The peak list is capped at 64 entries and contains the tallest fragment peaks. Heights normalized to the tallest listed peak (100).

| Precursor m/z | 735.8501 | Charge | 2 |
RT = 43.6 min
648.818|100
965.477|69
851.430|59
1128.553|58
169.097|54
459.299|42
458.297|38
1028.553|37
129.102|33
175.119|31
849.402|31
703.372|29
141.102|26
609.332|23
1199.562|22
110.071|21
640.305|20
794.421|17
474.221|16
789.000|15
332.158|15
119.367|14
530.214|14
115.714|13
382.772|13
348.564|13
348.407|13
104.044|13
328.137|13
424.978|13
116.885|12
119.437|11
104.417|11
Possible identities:
#1 SSPAYNGGQTGLYR (confident)
Modified residues: none; Chemical formula: C63H95N19O22; Calculated monoisotopic mass: 1469.6899 Da; Error: -2.9 ppm; Explained intensity: 54%; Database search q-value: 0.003; Stretches of unproven order: G8-Q9, T10-Y13
Marked peaks:
648.818|100 (y12++)
965.477|69 (y9+)
851.430|59 (y8+)
1128.553|58 (y10+)
169.097|54 (int PA)
459.299|42 (?)
458.297|38 (?)
1028.553|37 (?)
129.102|33 (?)
175.119|31 (y1+)
849.402|31 (?)
703.372|29 (?)
141.102|26 (int PA-CO)
609.332|23 (y5+)
1199.562|22 (y11+)
110.071|21 (?)
640.305|20 (y12-NH3++)
794.421|17 (y7+)
474.221|16 (?)
789.000|15 (?)
332.158|15 (int PAY)
119.367|14 (?)
530.214|14 (?)
115.714|13 (?)
382.772|13 (?)
348.564|13 (?)
348.407|13 (?)
104.044|13 (?)
328.137|13 (?)
424.978|13 (?)
116.885|12 (?)
119.437|11 (?)
104.417|11 (?)

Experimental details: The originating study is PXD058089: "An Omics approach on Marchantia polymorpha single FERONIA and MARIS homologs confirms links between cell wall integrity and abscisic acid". The sample was obtained from Marchantia polymorpha. Cleaved with trypsin. How were the spectra acquired? On Q Exactive Plus, using HCD.